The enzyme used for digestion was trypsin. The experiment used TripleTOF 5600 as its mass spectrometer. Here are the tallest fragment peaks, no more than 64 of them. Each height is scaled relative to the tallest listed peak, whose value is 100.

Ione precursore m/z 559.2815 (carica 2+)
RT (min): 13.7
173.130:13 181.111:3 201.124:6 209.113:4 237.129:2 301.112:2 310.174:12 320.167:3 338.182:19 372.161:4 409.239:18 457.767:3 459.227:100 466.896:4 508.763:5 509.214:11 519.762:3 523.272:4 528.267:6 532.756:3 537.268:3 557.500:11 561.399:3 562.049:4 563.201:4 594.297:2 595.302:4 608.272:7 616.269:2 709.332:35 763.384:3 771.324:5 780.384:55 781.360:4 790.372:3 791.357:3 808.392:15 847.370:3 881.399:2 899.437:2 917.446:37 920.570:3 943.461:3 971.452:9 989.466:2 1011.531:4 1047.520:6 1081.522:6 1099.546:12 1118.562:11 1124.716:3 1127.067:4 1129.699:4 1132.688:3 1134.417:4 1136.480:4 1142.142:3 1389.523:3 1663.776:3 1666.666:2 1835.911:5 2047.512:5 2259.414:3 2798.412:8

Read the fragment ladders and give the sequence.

Precursor: m/z 559.2815; charge: 2+; neutral mass: 1116.548 Da.

For the y series, read from the C-terminus and start from water plus a proton (19.018):
y2 310.174: +291.156 = a gap that may be K + Y (this step gives no order)
y3 409.239: +99.065 = V
y? 595.302: +186.063 = a gap that may be W, or A + D, or E + G (this step gives no order)
y? 780.384: +185.082 = a gap that may be A + N, or G + Q (this step gives no order)
y? 917.446: +137.062 = H
Gap between the last y ion and the whole peptide (MH+): 200.11 = a gap that may be L/I + S, or T + V (this step gives no order)

b series, read from the N-terminus, beginning at a proton (1.007):
b2 201.124: +200.117 = a gap that may be L/I + S, or T + V (this step gives no order)
b3 338.182: +137.058 = H
b5 523.272: +185.090 = a gap that may be A + N, or G + Q (this step gives no order)
b6 594.297: +71.025 = A
b7 709.332: +115.035 = D
b8 808.392: +99.060 = V
b9 971.452: +163.060 = Y
Final b -> MH+ less water: 128.09 = K

From these steps alone: [200.117 Da]H[185.090 Da]ADVYK.

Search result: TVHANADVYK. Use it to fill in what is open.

200.117 = TV (calculated 200.116)
185.090 = AN (calculated 185.080)
Its calculated mass is 1116.556 Da, and the precursor gives 1116.548.

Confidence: 99%
Marked peaks:
ion	m/z
a2	173.130
b2	201.124
internal VH	237.129
internal NAD	301.112
y2	310.174
b3-H2O	320.167
b3	338.182
y3	409.239
y8++	459.227
y9++	508.763
b5	523.272
b6	594.297
y5	595.302
b7	709.332
y7	780.384
b8-H2O	790.372
b8-NH3	791.357
b8	808.392
y8-H2O	899.437
y8	917.446
a9	943.461
b9	971.452